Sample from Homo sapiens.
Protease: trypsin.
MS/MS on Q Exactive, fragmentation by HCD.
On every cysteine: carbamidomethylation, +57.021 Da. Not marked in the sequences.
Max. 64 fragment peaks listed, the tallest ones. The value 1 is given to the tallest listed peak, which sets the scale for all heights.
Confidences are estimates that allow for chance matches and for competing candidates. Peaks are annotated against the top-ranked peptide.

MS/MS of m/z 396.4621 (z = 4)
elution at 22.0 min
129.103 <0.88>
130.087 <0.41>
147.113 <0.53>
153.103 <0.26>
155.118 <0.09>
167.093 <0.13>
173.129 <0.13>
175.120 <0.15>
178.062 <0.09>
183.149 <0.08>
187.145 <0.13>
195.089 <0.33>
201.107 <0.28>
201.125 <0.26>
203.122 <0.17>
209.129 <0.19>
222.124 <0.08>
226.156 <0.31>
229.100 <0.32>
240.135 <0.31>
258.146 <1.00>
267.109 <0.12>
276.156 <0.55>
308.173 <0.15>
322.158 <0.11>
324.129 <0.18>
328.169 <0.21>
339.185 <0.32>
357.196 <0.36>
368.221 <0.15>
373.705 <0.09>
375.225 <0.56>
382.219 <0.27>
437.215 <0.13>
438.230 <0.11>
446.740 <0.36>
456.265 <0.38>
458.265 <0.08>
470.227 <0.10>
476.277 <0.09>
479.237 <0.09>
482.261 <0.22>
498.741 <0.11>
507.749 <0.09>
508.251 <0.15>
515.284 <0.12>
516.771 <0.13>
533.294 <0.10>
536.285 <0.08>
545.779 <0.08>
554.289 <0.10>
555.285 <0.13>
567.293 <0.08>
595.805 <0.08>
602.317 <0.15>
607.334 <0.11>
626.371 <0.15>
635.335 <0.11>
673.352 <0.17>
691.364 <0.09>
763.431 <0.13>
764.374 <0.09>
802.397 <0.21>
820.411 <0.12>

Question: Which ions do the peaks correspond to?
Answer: 147.113 [y1], 276.156 [y2], 375.225 [y3], 476.277 [y4], 533.294 [y5], 691.364 [y7], 820.411 [y8], 479.237 [y9(2+)], 507.749 [y10(2+)], 226.156 [b2], 357.196 [b3], 456.265 [b4], 626.371 [b6], 763.431 [b7], 382.219 [b7(2+)], 446.740 [b8(2+)], 482.261 [b9(2+)], 554.289 [b11(2+)], 129.103 [y1-H2O], 130.087 [y1-NH3], 258.146 [y2-H2O], 458.265 [y4-H2O], 515.284 [y5-H2O], 602.317 [y6-H2O], 673.352 [y7-H2O], 802.397 [y8-H2O], 470.227 [y9-H2O(2+)], 498.741 [y10-H2O(2+)], 555.285 [y11-H2O(2+)], 209.129 [b2-NH3], 339.185 [b3-H2O], 373.705 [b7-NH3(2+)], 438.230 [b8-NH3(2+)], 516.771 [b10-H2O(2+)], 595.805 [b12-H2O(2+)], 167.093 [internal-GH-CO], 173.129 [internal-TV-CO], 195.089 [internal-GH], 201.107 [internal-PM-CO], 201.125 [internal-TV], 229.100 [internal-PM], 267.109 [internal-HE], 308.173 [internal-LGH], 324.129 [internal-GHE], 328.169 [internal-PMV], 437.215 [internal-LGHE], 635.335 [internal-PMVLGH]

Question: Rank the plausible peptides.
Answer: KPMVLGHEASGTVEK - 99%

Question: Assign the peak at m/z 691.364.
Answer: The signal at m/z 691.364 corresponds to y7, namely the last 7 residues (ASGTVEK), charge 1+.

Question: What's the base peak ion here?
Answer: At m/z 258.146: y2-H2O, corresponding to the last 2 residues (EK), charge 1+ after loss of water.